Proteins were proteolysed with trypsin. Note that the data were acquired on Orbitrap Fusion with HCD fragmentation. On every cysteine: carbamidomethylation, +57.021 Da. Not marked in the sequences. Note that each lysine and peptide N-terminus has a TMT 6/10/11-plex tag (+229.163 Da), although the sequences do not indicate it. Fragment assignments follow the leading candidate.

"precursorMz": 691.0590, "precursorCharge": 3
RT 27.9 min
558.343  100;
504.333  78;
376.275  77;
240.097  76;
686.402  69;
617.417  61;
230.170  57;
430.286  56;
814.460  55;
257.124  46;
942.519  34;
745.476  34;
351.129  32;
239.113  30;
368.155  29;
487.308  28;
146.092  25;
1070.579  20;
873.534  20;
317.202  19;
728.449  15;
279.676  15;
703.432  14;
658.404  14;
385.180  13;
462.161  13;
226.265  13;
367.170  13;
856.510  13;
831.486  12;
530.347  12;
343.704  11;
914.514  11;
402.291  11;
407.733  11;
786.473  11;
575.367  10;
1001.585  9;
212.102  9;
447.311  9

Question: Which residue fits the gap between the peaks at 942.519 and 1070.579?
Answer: The spacing of 128.060 matches glutamine (Q), whose residue mass is 128.059.

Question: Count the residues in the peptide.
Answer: Its length is 13 residues.

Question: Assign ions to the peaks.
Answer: 376.275 y1 +K | 504.333 y2 +Q | 617.417 y3 +L | 745.476 y4 +Q | 873.534 y5 +Q | 1001.585 y6 +Q | 317.202 b1 +S | 430.286 b2 +L | 558.343 b3 +Q | 686.402 b4 +Q | 814.460 b5 +Q | 942.519 b6 +Q | 1070.579 b7 +Q | 487.308 y2-NH3 | 728.449 y4-NH3 | 856.510 y5-NH3 | 402.291 a2 | 530.347 a3 | 658.404 a4 | 257.124 internal-QQ | 385.180 internal-QQQ | 230.170 intact tag

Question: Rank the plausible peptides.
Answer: SLQQQQQQQQLQK
Probability correct: 0.99
Runners-up: none in contention

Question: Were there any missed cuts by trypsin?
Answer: Missed sites: 0.

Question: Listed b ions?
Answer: b1, b2, b3, b4, b5, b6 and b7.

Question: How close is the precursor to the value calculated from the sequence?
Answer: A theoretical m/z of 691.0602 puts the error at -1.7 ppm.